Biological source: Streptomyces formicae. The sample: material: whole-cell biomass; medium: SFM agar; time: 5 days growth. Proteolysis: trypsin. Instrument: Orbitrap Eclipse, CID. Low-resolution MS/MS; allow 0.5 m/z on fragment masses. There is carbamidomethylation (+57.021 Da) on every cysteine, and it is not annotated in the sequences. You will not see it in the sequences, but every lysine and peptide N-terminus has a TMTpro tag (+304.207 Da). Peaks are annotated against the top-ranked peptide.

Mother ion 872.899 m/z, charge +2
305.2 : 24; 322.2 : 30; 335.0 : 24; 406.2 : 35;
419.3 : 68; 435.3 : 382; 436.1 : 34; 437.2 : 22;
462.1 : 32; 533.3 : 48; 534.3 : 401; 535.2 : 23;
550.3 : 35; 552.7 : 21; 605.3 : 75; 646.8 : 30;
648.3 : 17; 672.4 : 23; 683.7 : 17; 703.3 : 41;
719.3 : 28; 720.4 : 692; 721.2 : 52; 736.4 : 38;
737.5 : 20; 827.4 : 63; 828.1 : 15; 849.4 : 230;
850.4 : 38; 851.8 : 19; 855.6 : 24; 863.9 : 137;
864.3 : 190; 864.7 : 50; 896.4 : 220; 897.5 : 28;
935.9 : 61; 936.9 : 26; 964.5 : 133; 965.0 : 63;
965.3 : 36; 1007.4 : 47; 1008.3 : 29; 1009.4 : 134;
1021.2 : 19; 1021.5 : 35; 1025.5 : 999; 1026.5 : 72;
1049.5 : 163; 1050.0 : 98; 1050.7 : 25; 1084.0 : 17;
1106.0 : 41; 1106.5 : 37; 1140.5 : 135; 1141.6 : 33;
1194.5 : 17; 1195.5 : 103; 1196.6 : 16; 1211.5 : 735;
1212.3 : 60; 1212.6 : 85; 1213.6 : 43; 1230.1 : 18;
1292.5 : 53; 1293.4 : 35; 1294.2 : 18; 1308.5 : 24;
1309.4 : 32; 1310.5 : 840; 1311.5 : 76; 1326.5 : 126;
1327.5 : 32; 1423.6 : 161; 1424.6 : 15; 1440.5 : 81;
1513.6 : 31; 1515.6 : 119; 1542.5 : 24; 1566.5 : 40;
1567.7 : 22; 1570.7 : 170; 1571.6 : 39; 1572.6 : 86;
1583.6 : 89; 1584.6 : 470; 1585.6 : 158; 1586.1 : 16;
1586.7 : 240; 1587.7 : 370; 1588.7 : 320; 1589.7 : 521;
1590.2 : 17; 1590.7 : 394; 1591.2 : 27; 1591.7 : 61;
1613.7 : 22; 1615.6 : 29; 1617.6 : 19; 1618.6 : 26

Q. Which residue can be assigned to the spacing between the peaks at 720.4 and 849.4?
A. Peak-to-peak difference 129.0; matches glutamate (E), residue mass 129.0.

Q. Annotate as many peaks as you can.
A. [(305.2, "y2-NH3"), (322.2, "y2"), (419.3, "b1"), (435.3, "y3"), (533.3, "y4-NH3"), (534.3, "b2"), (535.2, "b2 iso1"), (550.3, "y4"), (605.3, "b3"), (703.3, "b4-NH3"), (719.3, "y5-NH3"), (720.4, "b4"), (721.2, "b4 iso1"), (736.4, "y5"), (737.5, "y5 iso1"), (849.4, "b5"), (850.4, "b5 iso1"), (863.9, "parent-H2O++"), (896.4, "y6"), (897.5, "y6 iso1"), (1007.4, "y7-H2O"), (1009.4, "b6"), (1025.5, "y7"), (1026.5, "y7 iso1"), (1140.5, "y8"), (1141.6, "y8 iso1"), (1194.5, "y9-NH3"), (1195.5, "b7"), (1196.6, "b7 iso1"), (1211.5, "y9"), (1292.5, "b8-H2O"), (1293.4, "b8-H2O iso1"), (1308.5, "y10-H2O"), (1309.4, "y10-NH3"), (1310.5, "b8"), (1311.5, "b8 iso1"), (1326.5, "y10"), (1327.5, "y10 iso1"), (1423.6, "b9"), (1424.6, "b9 iso1"), (1570.7, "b10"), (1571.6, "b10 iso1")]

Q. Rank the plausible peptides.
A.
1. NDADECWDLFR: very strong, 99%

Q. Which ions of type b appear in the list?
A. b1, b2, b3, b4, b5, b6, b7, b8, b9 and b10.

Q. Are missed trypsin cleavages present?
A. No site was missed.